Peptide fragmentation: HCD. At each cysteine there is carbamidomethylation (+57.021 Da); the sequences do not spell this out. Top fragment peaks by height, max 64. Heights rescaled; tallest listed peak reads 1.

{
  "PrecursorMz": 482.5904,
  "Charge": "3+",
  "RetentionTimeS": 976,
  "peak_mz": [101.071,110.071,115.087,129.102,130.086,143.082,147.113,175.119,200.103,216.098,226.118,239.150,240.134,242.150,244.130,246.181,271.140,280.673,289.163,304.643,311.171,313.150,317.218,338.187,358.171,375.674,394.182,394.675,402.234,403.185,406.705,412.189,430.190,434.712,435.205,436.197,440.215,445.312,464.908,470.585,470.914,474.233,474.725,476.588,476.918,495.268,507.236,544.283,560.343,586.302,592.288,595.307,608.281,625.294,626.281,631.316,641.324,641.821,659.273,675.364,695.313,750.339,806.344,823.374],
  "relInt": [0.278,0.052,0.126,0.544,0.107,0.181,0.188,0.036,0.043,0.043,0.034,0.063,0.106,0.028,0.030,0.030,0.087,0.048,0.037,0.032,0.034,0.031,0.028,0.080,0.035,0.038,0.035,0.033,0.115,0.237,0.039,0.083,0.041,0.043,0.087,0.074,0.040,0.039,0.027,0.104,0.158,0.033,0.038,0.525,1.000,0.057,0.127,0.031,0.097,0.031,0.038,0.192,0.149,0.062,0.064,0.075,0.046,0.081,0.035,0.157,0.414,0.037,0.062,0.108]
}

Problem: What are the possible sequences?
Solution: {"QKAEADKN(+0.98)DKAVK": "high"}

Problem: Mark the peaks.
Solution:
101.071 → a1
129.102 → y1-H2O
130.086 → y1-NH3
147.113 → y1
239.150 → b2-H2O
240.134 → b2-NH3
244.130 → DK internal
246.181 → y2
280.673 → y5(2+)
311.171 → b3-NH3
313.150 → b6-H2O(2+)
317.218 → y3
338.187 → y6(2+)
402.234 → y7(2+)
430.190 → ADKN(+0.98) internal
434.712 → b8-H2O(2+)
435.205 → b8-NH3(2+)
440.215 → b4-NH3
445.312 → y4
476.588 → prec-H2O(3+)
476.918 → prec-NH3(3+)
495.268 → y9(2+)
560.343 → y5
586.302 → y11-H2O(2+)
592.288 → b11-NH3(2+)
595.307 → y11(2+)
625.294 → b6-H2O
626.281 → b6-NH3
641.324 → b12-H2O(2+)
641.821 → b12-NH3(2+)
675.364 → y6
Apparently also in the isolation window: AAQSTAM(+15.99)NR/2 at m/z 483.22, with b2 143.082, y1 175.119, b3 271.140, y2 289.163, b4 358.171, y3 436.197, y4 507.236, y5 608.281, y6 695.313, y7 823.374